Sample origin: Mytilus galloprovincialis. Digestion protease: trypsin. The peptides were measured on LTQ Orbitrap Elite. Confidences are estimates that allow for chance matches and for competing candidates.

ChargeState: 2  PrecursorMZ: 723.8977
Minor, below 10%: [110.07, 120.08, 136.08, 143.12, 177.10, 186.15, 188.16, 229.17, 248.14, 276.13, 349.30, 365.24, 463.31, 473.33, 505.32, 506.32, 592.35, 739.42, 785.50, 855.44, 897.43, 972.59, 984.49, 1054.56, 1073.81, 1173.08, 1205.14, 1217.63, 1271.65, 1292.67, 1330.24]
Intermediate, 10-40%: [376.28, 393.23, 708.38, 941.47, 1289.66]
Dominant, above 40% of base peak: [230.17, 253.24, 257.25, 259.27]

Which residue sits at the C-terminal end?
Lysine (K).

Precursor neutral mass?
1445.781 Da; that is (m/z − 1.00728) times 2.

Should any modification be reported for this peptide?
Yes. What should be reported: a TMT 6/10/11-plex tag on the N-terminus and a TMT 6/10/11-plex tag on K8.

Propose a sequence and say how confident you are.
(+229.16)-YISDFESK(+229.16) [secure]

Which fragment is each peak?
m/z 120.08: immonium F
m/z 136.08: immonium Y
m/z 230.17: cleaved tag
m/z 365.24: a1
m/z 376.28: y1
m/z 393.23: b1
m/z 463.31: y2
m/z 506.32: b2
m/z 592.35: y3
m/z 708.38: b4
m/z 739.42: y4
m/z 855.44: b5
m/z 941.47: y6
m/z 984.49: b6
m/z 1054.56: y7

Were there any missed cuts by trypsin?
No missed sites.

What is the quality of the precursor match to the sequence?
Calculated m/z 723.8977 implies an error of 0.0 ppm.